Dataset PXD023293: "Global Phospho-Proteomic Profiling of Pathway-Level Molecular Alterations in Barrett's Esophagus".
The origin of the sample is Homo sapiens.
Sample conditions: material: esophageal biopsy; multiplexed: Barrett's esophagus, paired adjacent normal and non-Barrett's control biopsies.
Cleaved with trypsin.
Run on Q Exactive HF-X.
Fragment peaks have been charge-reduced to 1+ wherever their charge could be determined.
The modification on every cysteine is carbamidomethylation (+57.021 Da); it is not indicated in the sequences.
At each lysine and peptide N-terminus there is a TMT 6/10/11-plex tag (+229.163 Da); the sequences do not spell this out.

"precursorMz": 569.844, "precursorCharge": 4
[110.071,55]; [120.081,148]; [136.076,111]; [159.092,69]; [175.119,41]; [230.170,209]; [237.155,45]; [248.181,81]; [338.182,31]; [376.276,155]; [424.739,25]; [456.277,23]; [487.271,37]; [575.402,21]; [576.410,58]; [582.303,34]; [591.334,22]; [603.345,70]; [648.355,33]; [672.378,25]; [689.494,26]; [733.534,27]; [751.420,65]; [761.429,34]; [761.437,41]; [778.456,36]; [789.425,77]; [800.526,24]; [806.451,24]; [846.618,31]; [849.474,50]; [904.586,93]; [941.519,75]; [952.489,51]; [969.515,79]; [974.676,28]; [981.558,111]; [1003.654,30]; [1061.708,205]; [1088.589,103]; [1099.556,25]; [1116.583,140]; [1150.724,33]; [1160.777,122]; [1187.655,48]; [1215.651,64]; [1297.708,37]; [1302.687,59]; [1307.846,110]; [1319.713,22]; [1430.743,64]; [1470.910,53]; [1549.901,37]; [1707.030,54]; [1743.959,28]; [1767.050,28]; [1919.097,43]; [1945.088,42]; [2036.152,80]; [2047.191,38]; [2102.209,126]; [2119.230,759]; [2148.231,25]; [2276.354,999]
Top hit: SRFWYFVSQLKK [high]
Modifications: only the fixed ones
Elemental formula: C102[13C]12H173N22[15N]3O23
Bonds covered: 9 of 11
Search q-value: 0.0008
Taxon: Homo sapiens
Observed mass: 2275.347 Da
Order taken from the database: S1-R2, F3-W4
Annotated peaks: 376.276 is y1; 733.534 is y2; 846.618 is y3; 974.676 is y4; 1061.708 is y5; 1160.777 is y6; 1307.846 is y7; 1470.910 is y8; 237.155 is b2^2+; 806.451 is b4; 969.515 is b5; 1116.583 is b6; 1215.651 is b7; 1302.687 is b8; 1430.743 is b9; 456.277 is b2-17; 603.345 is b3-17; 789.425 is b4-17; 952.489 is b5-17; 1099.556 is b6-17; 778.456 is a4; 941.519 is a5; 1088.589 is a6; 1187.655 is a7; 2276.354 is prec; 120.081 is immonium F; 136.076 is immonium Y; 159.092 is immonium W; 230.170 is cleaved tag